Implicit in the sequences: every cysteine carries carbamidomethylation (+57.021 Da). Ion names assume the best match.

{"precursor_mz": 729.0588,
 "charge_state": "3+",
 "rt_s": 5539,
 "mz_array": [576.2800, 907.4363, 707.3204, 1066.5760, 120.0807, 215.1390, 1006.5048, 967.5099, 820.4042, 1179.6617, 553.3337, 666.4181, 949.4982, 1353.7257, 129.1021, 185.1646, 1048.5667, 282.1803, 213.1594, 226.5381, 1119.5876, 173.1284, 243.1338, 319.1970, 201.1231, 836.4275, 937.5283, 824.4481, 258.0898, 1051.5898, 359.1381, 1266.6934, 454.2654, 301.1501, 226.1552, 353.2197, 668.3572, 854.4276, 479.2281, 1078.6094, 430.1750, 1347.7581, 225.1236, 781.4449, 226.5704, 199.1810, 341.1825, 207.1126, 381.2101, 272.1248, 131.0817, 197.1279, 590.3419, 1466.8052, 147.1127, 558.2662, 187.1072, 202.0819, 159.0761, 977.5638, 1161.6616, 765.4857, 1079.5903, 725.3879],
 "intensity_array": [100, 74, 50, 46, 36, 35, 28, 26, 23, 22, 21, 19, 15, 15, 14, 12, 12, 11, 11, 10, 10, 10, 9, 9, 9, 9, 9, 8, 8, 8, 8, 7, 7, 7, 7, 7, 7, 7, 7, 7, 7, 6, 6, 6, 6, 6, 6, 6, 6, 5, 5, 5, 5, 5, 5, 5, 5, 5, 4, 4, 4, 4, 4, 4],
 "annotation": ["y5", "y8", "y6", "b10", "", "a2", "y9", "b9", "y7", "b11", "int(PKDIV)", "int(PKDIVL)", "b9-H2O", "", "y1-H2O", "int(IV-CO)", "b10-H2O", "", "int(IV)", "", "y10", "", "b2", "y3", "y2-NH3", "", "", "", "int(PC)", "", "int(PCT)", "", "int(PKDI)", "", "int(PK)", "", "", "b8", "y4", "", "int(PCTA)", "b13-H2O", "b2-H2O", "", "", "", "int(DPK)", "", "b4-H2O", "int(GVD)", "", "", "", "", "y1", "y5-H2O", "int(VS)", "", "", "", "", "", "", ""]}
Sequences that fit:
#1 EIGVDPKDIVLVSIMPCTAK - very strong
PTMs: only the fixed ones
Error: +0.5 ppm
Share of listed intensity explained: 74%
From protein: Hydrogenase, Fe-only (Ferpe_0862, H9UBT3)
Protein positions: 335-354

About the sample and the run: The sample was taken from Fervidobacterium pennivorans DSM 9078. Proteins were digested with trypsin. Recorded on Orbitrap Exploris 480.